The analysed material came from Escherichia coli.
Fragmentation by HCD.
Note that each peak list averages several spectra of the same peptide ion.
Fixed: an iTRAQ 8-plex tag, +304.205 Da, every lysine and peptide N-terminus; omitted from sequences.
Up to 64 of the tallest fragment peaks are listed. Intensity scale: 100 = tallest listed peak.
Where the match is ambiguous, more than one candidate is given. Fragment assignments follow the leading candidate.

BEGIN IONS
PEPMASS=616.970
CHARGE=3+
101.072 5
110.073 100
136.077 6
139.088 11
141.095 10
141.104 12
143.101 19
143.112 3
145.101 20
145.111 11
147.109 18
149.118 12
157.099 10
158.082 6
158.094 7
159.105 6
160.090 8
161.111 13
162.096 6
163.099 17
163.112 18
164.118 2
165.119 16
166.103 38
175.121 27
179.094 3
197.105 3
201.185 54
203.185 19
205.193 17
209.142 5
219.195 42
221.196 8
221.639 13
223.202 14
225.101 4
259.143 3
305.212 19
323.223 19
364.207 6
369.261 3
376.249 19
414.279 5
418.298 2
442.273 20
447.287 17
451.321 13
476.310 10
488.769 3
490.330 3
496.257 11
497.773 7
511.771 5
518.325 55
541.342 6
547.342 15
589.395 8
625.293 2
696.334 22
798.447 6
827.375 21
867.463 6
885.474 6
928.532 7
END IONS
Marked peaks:
m/z 110.073: imm H
m/z 175.121: y1
m/z 696.334: y6
m/z 827.375: y7
m/z 442.273: b1
m/z 305.212: tag ion
m/z 221.639: b1^2+
m/z 496.257: y4
m/z 158.094: y1-17
m/z 885.474: b6
m/z 541.342: b2
m/z 867.463: b6-18
m/z 798.447: b5
m/z 136.077: imm Y
m/z 364.207: b4^2+
m/z 414.279: a1
m/z 511.771: b7^2+
m/z 259.143: y2-17
m/z 625.293: y5
Best match: HVEGASHMAEGYTR, 99%
Mods: only the fixed ones
Calculated mass: 1847.8891 Da
Explained intensity: 32%
Protein match: Glyoxylate carboligase (gcl, P0AEP7)
Location: 50-63
Organism: Escherichia coli